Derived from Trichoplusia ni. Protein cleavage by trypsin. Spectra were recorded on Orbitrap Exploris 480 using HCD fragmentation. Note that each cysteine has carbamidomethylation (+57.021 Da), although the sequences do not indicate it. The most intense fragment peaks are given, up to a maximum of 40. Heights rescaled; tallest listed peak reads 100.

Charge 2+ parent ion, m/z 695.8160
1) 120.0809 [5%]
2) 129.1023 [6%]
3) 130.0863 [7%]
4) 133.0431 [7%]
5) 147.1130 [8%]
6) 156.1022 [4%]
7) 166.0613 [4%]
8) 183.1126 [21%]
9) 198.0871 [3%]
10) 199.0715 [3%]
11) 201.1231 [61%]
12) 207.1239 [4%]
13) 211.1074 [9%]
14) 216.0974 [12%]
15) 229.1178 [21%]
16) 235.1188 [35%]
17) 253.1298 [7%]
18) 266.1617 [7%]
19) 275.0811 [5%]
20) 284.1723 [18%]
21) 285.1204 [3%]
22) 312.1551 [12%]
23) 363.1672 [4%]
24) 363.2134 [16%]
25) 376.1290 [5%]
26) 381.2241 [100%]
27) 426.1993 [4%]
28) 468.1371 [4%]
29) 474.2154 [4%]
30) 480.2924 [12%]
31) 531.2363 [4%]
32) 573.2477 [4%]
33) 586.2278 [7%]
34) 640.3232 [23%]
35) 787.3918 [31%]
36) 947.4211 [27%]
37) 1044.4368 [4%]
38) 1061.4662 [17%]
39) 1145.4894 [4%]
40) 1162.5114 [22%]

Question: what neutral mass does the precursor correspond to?
The calculation (m/z − 1.00728) × 2 returns 1389.617 Da.

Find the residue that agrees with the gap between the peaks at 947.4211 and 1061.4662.
It works out to 114.0451, which fits asparagine (N) (residue mass 114.0429).

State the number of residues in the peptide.
11 residues in total.

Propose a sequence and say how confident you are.
EVTNCFCVPHK
ID confidence: secure, 99%
Lower-ranked matches: none found

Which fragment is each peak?
147.1130 y1 | 284.1723 y2 | 381.2241 y3 | 480.2924 y4 | 640.3232 y5 | 787.3918 y6 | 947.4211 y7 | 474.2154 y7^2 | 1061.4662 y8 | 531.2363 y8^2 | 1162.5114 y9 | 229.1178 b2 | 129.1023 y1-H2O | 130.0863 y1-NH3 | 266.1617 y2-H2O | 363.2134 y3-H2O | 1044.4368 y8-NH3 | 1145.4894 y9-NH3 | 573.2477 y9-NH3^2 | 211.1074 b2-H2O | 312.1551 b3-H2O | 426.1993 b4-H2O | 586.2278 b5-H2O | 201.1231 a2 | 198.0871 int TN-H2O | 207.1239 int PH-CO | 216.0974 int TN | 235.1188 int PH | 275.0811 int NC | 376.1290 int TNC | 468.1371 int CFC | 120.0809 imm(F) | 133.0431 imm(C(cam))

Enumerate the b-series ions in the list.
b2.

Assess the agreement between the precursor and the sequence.
+0.4 ppm, based on a calculated m/z of 695.8157.

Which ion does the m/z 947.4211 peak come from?
The signal at m/z 947.4211 corresponds to y7, namely the last 7 residues (CFCVPHK), charge 1+.